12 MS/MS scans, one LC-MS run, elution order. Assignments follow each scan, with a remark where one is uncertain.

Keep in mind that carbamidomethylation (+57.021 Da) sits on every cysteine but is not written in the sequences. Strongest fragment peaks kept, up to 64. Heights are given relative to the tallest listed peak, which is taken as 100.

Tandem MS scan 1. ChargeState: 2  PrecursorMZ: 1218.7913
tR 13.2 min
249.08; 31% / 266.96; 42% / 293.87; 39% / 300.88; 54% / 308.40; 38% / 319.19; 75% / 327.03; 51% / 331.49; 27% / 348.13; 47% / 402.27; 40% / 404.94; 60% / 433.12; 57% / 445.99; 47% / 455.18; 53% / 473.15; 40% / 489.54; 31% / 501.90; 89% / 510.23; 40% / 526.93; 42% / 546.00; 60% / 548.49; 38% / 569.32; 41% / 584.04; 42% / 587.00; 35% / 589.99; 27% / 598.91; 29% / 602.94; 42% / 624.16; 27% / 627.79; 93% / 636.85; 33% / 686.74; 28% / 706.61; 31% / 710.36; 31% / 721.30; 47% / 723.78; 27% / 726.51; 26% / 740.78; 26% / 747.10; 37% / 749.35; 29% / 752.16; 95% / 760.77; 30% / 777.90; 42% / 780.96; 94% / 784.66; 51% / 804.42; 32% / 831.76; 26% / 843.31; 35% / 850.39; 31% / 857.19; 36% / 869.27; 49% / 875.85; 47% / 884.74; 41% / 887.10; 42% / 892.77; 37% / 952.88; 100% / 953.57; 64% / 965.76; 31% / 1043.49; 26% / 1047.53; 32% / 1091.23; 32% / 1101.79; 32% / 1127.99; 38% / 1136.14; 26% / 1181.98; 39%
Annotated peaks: -
ID: unknown

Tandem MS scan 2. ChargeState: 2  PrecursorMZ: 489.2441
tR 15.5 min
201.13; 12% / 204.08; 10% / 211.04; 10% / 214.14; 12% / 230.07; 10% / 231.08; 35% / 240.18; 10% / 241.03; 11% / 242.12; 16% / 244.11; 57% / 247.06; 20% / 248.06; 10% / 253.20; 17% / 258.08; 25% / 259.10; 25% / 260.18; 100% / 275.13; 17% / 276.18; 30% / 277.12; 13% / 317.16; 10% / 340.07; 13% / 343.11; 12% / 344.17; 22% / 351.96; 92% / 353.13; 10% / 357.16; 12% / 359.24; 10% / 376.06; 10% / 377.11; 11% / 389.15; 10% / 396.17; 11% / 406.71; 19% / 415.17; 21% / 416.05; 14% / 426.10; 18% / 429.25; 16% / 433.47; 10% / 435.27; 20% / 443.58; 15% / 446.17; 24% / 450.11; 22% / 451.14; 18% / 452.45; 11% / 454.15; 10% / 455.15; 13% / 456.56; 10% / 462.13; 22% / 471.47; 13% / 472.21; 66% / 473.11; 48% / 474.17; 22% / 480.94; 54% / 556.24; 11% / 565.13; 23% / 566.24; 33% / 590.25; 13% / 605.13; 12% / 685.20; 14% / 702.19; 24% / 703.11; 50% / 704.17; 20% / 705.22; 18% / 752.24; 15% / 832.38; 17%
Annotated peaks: 276.18 y2+, 605.13 y5+, 472.21 b4+, 702.19 b6+, 389.15 y3-H2O+, 454.15 b4-H2O+
ID: EWGVVMEK
Estimated probability: 0.20
Other possibilities: KPM[+15.9949]PTMEK (prob. 0.20)
Different peptides fit this precursor.

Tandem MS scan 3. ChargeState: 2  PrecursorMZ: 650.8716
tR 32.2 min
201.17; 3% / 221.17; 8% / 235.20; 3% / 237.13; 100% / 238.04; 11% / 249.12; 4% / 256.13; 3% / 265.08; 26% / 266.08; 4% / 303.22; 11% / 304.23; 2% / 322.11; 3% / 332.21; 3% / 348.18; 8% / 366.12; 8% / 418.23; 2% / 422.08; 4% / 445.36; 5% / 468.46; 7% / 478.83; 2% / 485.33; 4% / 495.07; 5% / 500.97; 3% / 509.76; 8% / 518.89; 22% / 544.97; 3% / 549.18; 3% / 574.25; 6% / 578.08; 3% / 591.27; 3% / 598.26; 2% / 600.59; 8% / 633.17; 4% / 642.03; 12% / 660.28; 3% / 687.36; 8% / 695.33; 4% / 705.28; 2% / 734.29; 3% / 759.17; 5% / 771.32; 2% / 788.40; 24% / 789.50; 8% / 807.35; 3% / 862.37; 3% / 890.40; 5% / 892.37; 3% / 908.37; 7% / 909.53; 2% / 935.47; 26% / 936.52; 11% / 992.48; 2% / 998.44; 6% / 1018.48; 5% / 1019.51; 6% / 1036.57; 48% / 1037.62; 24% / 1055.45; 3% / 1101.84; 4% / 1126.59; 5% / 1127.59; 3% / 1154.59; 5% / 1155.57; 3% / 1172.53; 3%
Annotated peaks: -
ID: not identified

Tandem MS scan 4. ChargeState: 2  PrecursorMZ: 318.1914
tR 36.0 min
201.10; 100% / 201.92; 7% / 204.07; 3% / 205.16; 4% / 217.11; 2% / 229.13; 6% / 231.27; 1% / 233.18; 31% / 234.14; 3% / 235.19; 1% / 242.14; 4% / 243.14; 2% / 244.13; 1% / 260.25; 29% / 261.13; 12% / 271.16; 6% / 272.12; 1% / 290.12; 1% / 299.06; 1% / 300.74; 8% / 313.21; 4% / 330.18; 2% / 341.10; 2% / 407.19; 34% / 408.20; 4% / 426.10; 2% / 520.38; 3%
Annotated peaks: -
ID: no peptide assigned

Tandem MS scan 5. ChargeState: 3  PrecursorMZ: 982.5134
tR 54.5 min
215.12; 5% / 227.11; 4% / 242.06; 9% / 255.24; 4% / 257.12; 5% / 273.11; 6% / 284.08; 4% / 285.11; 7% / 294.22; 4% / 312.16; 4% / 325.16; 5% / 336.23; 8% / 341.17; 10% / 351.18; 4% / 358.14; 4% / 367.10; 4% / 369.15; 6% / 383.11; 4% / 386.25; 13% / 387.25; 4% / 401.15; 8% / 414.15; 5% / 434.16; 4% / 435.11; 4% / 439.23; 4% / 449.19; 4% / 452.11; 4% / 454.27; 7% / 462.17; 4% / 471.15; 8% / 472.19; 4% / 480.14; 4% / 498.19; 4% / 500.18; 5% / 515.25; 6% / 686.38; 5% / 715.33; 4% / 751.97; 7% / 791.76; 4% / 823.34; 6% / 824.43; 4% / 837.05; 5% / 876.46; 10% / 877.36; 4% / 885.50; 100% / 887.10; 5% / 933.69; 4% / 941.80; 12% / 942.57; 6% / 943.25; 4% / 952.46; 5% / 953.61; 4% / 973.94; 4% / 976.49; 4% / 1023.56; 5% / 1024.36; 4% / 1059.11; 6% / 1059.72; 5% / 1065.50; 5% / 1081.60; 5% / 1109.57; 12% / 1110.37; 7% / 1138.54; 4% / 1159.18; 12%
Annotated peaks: -
ID: unassigned

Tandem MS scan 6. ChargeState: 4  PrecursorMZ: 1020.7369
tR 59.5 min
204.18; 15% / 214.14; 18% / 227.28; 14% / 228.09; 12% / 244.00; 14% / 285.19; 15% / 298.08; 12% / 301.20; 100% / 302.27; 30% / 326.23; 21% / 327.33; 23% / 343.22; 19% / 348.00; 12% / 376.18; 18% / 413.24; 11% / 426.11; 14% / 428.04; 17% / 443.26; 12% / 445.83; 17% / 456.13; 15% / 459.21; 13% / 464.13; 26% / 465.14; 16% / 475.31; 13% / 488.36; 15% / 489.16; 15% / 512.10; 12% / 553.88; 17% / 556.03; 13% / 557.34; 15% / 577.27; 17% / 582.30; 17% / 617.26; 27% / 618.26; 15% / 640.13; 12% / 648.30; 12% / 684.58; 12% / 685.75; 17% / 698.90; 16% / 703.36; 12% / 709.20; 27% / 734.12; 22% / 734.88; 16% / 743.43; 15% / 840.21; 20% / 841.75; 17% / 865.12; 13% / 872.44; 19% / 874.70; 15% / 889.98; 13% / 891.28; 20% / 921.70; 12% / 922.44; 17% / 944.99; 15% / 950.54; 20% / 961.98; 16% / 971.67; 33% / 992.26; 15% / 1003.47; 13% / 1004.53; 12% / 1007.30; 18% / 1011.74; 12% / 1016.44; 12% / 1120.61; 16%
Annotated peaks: -
ID: no peptide assigned

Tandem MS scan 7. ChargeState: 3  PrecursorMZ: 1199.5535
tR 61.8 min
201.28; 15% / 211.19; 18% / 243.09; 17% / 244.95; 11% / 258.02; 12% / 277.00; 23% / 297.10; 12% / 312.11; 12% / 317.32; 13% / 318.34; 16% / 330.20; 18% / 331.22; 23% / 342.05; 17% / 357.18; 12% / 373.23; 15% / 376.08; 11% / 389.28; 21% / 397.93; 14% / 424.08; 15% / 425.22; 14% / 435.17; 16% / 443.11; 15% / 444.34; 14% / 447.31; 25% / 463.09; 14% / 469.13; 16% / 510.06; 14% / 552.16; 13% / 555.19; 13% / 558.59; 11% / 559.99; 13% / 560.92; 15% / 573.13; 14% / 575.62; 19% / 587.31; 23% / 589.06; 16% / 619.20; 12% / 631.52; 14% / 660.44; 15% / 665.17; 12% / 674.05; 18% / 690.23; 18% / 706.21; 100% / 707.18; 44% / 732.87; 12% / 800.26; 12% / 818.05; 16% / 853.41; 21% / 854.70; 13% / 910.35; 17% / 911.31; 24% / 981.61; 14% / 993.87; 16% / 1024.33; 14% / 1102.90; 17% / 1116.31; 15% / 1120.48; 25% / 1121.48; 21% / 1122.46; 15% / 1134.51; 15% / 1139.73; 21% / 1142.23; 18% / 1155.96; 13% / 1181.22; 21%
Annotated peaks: -
ID: unassigned

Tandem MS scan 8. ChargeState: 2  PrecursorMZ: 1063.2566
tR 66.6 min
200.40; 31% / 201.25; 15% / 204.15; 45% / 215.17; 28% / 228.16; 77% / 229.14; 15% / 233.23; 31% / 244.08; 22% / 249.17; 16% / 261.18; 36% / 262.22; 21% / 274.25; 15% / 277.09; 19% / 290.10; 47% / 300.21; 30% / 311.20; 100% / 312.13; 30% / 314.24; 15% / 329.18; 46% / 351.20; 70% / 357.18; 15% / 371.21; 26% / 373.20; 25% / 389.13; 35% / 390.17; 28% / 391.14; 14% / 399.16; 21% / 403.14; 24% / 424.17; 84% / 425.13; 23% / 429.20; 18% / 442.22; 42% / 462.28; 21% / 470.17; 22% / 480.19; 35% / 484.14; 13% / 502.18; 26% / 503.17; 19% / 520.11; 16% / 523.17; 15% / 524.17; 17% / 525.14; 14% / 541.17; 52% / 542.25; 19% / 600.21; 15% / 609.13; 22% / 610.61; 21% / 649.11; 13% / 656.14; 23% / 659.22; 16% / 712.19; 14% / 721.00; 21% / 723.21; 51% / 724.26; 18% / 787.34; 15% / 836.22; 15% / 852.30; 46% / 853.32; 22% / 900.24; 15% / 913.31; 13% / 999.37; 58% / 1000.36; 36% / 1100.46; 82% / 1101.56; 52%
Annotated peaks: -
ID: unknown

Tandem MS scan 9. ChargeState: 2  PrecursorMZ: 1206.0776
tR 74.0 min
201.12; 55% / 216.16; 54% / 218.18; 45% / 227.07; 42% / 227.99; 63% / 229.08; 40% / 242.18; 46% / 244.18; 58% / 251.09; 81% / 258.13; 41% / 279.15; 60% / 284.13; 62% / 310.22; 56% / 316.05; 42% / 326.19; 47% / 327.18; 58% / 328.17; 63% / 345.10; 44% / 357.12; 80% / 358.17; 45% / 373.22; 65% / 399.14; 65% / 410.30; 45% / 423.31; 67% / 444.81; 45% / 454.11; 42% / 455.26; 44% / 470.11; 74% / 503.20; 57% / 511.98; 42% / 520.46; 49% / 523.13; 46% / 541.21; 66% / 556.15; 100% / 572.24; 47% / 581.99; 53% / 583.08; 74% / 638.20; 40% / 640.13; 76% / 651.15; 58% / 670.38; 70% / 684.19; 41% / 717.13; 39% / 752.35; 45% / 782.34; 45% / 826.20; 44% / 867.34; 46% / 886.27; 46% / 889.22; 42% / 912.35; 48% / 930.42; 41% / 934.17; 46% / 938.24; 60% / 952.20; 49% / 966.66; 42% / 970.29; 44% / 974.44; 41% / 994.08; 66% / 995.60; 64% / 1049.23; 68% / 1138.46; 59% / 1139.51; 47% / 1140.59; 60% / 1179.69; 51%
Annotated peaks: -
ID: unidentified

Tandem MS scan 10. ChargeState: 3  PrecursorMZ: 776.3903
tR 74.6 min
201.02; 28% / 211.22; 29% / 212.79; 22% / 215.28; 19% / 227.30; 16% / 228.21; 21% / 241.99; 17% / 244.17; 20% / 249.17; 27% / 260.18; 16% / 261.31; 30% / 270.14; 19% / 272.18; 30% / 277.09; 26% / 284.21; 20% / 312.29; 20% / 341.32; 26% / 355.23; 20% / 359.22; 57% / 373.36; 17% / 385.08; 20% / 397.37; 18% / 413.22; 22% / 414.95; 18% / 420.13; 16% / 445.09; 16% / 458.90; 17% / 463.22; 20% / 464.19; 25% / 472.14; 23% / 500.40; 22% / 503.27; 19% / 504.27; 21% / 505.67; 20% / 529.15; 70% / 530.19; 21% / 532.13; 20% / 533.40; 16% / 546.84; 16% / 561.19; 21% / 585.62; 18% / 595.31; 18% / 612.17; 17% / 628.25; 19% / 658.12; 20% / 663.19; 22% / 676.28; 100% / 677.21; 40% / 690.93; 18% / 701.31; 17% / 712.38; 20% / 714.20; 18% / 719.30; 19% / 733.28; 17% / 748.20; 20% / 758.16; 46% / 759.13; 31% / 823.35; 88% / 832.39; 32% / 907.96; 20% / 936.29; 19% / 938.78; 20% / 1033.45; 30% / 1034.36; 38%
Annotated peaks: 272.18 y2+, 359.22 y3+, 472.14 y4+, 529.15 y5+, 823.35 y7+, 936.29 y8+, 1033.45 y9+, 748.20 y13++, 244.17 b2+, 561.19 b5+, 733.28 b7+, 832.39 b8+, 676.28 y6+ or b6+, 530.19 y5+ isotope
ID: WGGFIDGVAEFDPLFFGISPR
Estimated probability: 0.75
Other possibilities: WGGFIDGIADFDPLFFGISPR (prob. 0.25)
Different peptides fit this precursor.

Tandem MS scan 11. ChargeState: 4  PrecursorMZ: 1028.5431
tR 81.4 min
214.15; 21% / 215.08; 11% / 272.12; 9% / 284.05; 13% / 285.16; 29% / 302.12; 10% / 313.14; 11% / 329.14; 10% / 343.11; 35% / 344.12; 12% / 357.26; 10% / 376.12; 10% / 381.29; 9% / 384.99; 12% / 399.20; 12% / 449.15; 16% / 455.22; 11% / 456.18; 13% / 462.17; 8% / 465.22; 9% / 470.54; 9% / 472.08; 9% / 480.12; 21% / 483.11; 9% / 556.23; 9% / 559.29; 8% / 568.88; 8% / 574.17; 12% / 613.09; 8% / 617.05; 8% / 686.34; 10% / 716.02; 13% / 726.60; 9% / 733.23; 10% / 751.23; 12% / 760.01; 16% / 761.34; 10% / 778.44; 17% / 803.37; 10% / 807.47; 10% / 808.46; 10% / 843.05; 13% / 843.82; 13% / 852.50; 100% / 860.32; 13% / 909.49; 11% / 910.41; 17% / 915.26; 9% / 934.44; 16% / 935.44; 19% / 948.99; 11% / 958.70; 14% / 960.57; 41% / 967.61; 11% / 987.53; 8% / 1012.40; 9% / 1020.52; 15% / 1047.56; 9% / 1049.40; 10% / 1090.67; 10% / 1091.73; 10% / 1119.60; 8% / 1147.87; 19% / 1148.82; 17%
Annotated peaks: 343.11 y3+, 480.12 y4+, 934.44 y9+, 1047.56 y10+, 803.37 y16++, 313.14 b4+, 483.11 b6+, 761.34 b8+, 860.32 b9+, 462.17 y4-H2O+, 465.22 b6-H2O+, 455.22 a6+, 909.49 b18++ or y18++
ID: GVGVGLYDVGKDTVTGLWDFITDPGETLSALGNAVIHPVK
Estimated probability: 0.45
Other possibilities: GVGVGLYDVGKDTVTGIWDFITDPGETLSALGNAVIHPVK (prob. 0.45)
The sequence fits with Ile and with Leu.

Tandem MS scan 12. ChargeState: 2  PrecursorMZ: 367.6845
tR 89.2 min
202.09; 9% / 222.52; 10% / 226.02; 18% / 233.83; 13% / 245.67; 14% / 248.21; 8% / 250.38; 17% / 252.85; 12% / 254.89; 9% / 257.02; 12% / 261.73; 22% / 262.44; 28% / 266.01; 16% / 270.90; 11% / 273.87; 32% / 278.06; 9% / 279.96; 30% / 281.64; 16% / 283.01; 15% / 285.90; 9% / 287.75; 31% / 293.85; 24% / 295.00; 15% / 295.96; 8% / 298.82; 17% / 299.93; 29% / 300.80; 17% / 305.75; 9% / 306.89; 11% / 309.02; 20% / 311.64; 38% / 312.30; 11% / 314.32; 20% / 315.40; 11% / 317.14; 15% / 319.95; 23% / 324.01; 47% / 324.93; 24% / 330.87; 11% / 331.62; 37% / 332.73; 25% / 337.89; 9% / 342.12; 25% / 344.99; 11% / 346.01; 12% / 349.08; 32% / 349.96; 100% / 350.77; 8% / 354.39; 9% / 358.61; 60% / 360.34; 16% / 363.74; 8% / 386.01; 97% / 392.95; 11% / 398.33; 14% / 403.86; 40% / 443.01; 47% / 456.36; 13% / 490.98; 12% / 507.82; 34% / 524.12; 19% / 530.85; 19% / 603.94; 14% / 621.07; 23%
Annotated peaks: -
ID: unknown

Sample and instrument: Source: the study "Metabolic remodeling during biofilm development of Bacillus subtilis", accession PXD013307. Source species: Bacillus subtilis subsp. subtilis NCIB 3610 = ATCC 6051 = DSM 10. Cell pellets lysed in 6 M guanidine HCl with heating, methanol precipitation, reduction/alkylation (TCEP/CAA) in urea, overnight trypsin digestion, Strata-X desalting; peptides analysed by nanoLC-MS/MS on Orbitrap instruments. The protease used was trypsin. Note that fragmentation was by HCD. Expect fragment mass errors of up to 0.5 m/z.